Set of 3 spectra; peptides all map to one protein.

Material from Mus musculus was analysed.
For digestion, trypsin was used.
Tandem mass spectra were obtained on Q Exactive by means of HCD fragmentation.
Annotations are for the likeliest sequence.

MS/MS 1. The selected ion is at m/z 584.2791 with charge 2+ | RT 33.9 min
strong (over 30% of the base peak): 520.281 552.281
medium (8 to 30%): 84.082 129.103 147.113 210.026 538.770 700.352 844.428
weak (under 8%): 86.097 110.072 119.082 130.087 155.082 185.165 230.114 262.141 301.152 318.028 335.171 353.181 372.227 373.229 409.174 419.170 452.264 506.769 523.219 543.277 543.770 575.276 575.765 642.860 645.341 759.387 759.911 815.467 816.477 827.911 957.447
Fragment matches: 552.281 [prec-CH4SO++]; 129.103 [y1-H2O]; 84.082 [imm K-NH3]; 147.113 [y1]; 86.097 [imm L/I]; 130.087 [y1-NH3]; 262.141 [y2]; 645.341 [b5]; 575.765 [prec-NH3++]; 759.387 [b6]; 957.447 [b8-CH4SO]; 409.174 [y3]; 523.219 [y4]; 575.276 [prec-H2O++]; 419.170 [b3]
Top candidate: M[+15.9949]RDILNM[+15.9949]DK (prob. 0.99)

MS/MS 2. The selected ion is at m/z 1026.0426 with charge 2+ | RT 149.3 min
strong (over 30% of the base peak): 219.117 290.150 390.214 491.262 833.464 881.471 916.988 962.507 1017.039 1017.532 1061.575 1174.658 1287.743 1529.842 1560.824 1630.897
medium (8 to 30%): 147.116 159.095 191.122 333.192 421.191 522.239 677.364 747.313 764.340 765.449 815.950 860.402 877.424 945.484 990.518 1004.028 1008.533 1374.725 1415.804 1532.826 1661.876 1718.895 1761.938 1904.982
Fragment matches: 1174.658 [y10]; 290.150 [b3]; 1017.532 [prec-NH3++]; 491.262 [y4]; 962.507 [y8]; 1061.575 [y9]; 390.214 [y3]; 1287.743 [y11]; 916.988 [y16++]; 881.471 [y15++]; 1017.039 [prec-H2O++]; 1630.897 [y14]; 833.464 [y7]; 1529.842 [y13]; 1560.824 [b14]; 815.950 [y14++]; 333.192 [y2]; 1415.804 [y12]; 1661.876 [b15]; 764.340 [b7]; 1718.895 [b16]; 990.518 [b9]; 877.424 [b8]; 147.116 [y1]; 747.313 [b7-NH3]; 860.402 [b8-NH3]; 677.364 [y6]; 1904.982 [b17]; 1532.826 [a14]; 522.239 [b5]; 1374.725 [b12]; 421.191 [b4]; 1761.938 [y15]; 945.484 [y8-NH3]
Top candidate: AFAMTNQILVERSVTGWK (prob. 0.99)

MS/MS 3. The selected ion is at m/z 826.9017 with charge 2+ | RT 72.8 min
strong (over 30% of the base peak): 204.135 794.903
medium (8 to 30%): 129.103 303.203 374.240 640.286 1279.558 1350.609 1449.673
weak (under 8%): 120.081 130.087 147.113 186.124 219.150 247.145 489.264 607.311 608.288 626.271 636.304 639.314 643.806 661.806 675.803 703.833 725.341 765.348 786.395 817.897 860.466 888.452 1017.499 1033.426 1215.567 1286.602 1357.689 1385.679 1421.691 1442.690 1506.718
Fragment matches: 794.903 [prec-CH4SO++]; 204.135 [y2]; 1449.673 [b13]; 640.286 [b11++]; 374.240 [y4]; 303.203 [y3]; 1350.609 [b12]; 1279.558 [b11]; 129.103 [y1-H2O]; 219.150 [a2]; 147.113 [y1]; 1385.679 [b13-CH4SO]; 817.897 [prec-H2O++]; 186.124 [y2-H2O]; 1017.499 [b9]; 639.314 [y12++]; 1286.602 [b12-CH4SO]; 1215.567 [b11-CH4SO]; 675.803 [b12++]; 247.145 [b2]; 120.081 [imm F]; 130.087 [y1-NH3]; 888.452 [b8]; 703.833 [y13++]; 489.264 [y5]; 1442.690 [b14-CH4SO]; 607.311 [y12-CH4SO++]; 636.304 [y6]; 765.348 [y7]; 860.466 [a8]; 725.341 [b13++]
Top candidate: FVEGAREVEM[+15.9949]DAVGK (prob. 0.99)

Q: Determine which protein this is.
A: Carbamoyl-phosphate synthase [ammonia], mitochondrial (Cps1, Q8C196).

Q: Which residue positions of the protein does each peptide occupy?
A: AFAMTNQILVERSVTGWK (613-630), MRDILNMDK (881-889), FVEGAREVEMDAVGK (1169-1183).

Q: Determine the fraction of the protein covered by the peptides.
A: In residues: 42 of 1500, or 3%.